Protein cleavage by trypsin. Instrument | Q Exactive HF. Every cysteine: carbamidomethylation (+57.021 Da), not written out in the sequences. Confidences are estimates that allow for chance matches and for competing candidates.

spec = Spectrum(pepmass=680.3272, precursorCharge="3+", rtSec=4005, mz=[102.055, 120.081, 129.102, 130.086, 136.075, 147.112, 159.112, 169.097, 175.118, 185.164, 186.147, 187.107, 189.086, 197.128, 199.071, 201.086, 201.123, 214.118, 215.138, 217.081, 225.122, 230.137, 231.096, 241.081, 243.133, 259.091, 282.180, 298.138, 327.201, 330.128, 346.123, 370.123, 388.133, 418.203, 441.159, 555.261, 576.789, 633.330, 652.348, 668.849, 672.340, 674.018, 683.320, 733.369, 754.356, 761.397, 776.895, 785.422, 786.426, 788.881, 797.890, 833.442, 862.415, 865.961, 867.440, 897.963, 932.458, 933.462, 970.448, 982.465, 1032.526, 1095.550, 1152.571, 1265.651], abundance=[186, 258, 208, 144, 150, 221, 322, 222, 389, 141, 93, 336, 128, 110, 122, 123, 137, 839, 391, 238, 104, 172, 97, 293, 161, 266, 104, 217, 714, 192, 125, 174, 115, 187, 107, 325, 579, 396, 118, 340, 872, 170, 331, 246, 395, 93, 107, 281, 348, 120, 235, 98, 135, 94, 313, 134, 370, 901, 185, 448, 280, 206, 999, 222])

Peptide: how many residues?
Length: 18 residues.

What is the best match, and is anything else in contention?
  VTEEEEAVGLDLAQHNER (confidence 0.99)

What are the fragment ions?
y1 175.118, y3 418.203, y4 555.261, y5 683.320, y6 754.356, y7 867.440, y8 982.465, y9 1095.550, y10 1152.571, y10^2+ 576.789, y17^2+ 970.448, b2 201.123, int(EEA) 330.128, int(EEE-18) 370.123, int(EEE) 388.133, E immonium 102.055

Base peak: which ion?
You are looking at y10 at m/z 1152.571, which corresponds to the last 10 residues (GLDLAQHNER), charge 1+.